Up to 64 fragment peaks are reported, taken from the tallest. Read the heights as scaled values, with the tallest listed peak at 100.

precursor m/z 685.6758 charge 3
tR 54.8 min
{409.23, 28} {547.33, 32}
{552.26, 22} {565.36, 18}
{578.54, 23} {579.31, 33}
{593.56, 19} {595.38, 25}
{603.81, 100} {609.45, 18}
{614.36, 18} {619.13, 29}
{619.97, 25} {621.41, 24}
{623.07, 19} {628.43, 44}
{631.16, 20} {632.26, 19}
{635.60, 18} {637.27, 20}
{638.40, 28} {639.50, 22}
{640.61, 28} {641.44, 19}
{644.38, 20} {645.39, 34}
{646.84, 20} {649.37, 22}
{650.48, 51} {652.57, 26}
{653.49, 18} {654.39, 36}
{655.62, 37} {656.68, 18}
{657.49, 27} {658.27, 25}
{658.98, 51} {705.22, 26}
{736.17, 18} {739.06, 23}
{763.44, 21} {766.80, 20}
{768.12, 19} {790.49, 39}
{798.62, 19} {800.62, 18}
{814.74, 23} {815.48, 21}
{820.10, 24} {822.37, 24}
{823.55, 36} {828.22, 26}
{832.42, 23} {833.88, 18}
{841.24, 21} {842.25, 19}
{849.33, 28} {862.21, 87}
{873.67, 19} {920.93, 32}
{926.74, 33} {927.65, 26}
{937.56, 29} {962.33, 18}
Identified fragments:
- 409.23: y3 +AYR
- 579.31: y5 +GI
- 823.55: y7 +DE
- 937.56: y8 +N
- 547.33: y9^2+ +K[Formyl]
- 603.81: y10^2+ +L
- 763.44: y13^2+ +YGV
- 849.33: b8
- 739.06: b13^2+
- 832.42: b8-NH3
Putative peptide: SLSQNYGVLK[Formyl]NDEGIAYR
Match probability: 90%
Chemical formula: C89H139N25O31 | Calculated mass: 2054.0069 Da | Mass error: -0.6 ppm | Intensity explained: 20% | Cleavages seen: 7 of 17 | Neutral mass: 2054.006 Da | Order not shown by the fragments: S1-N5, Y6-V8, D12-E13, G14-I15, A16-R18

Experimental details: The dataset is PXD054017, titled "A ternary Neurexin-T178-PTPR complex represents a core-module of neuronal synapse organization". Species in the dataset: Mus musculus and Rattus norvegicus. Recorded for this sample: material: brain membrane fraction; treatment: affinity purification with anti-NRX1-3; method: Orbitrap Elite, CID top10. Digestion: trypsin. Ions fragmented via CID. Expect fragment mass errors of up to 0.5 m/z.